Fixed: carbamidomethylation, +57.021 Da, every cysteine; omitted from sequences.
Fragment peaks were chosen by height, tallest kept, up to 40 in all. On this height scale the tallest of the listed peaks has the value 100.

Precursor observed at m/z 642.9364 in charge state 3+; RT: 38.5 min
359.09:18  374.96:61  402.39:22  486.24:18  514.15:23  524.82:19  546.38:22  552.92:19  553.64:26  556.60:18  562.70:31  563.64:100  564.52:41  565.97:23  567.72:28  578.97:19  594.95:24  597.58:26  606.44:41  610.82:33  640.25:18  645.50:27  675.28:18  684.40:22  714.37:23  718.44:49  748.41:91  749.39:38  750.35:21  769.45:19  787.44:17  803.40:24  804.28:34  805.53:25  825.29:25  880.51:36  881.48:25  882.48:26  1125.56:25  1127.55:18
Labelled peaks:
| m/z | ion |
|---|---|
| 514.15 | y8^2+ |
| 562.70 | y9^2+ |
| 675.28 | b6 |
| 684.40 | y11^2+ |
| 748.41 | y12^2+ |
| 803.40 | b7 |
Suggested sequence: NTSEQDQPM(+31.99)GGWEM(+15.99)IR, probability 0.35

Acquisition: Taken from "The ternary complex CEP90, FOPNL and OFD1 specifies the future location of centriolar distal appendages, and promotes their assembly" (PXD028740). The sample analysed here came from Homo sapiens. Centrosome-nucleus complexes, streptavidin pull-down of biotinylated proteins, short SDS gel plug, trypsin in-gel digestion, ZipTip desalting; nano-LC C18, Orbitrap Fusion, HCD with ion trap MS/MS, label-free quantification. Conditions of this sample: strain: HEK293 Flp-In T-REx; material: centrosome-nucleus complexes; extract: streptavidin pull-down (BioID). Enzyme: trypsin. Instrument used: Orbitrap Fusion. Fragmentation used: CID. Fragment masses are of low resolution, good to about 0.5 m/z.